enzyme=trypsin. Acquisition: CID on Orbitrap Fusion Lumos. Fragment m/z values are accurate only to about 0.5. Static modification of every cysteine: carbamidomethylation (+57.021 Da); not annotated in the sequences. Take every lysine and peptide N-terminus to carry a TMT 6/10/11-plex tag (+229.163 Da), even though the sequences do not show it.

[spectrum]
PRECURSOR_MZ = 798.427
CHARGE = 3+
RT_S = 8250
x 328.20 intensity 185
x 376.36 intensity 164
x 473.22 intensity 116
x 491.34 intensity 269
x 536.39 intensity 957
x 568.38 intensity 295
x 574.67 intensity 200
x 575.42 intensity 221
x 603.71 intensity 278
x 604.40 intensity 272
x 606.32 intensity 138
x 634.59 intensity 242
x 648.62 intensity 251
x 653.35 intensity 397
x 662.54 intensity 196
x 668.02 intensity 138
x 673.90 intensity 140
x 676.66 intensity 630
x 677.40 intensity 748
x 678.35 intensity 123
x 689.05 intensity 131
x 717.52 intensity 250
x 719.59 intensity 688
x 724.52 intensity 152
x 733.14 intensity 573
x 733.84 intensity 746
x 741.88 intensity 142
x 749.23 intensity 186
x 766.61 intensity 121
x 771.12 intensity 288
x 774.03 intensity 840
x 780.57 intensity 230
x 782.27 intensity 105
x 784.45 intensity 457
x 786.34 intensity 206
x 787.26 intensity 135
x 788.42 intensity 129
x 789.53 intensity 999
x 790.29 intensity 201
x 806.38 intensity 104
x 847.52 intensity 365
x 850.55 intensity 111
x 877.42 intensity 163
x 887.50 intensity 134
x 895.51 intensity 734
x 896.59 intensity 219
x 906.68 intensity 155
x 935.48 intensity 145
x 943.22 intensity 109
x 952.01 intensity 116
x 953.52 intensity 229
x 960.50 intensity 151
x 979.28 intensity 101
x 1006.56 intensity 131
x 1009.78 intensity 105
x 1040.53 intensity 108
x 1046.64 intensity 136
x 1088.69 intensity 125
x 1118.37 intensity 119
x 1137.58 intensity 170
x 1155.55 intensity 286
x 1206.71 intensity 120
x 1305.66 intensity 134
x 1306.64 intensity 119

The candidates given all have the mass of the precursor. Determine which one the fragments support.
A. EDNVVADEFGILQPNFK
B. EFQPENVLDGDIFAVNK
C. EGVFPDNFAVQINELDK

Option: C; peptide: EGVFPDNFAVQINELDK. Matching b and y ions: 5 for A, 3 for B and 10 for C.

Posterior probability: 99%
Assigned peaks: b12++ at 774.03; b14++ at 895.51; b10++ at 653.35; y5 at 847.52; b8++ at 568.38; y3 at 604.40; y2 at 491.34; b11++ at 717.52; b4 at 662.54; y1 at 376.36; y6 or a7 at 960.50; b10 at 1305.66; y7 at 1088.69; b9 at 1206.71; b10 13C at 1306.64; b15++ at 952.01; b15-H2O++ at 943.22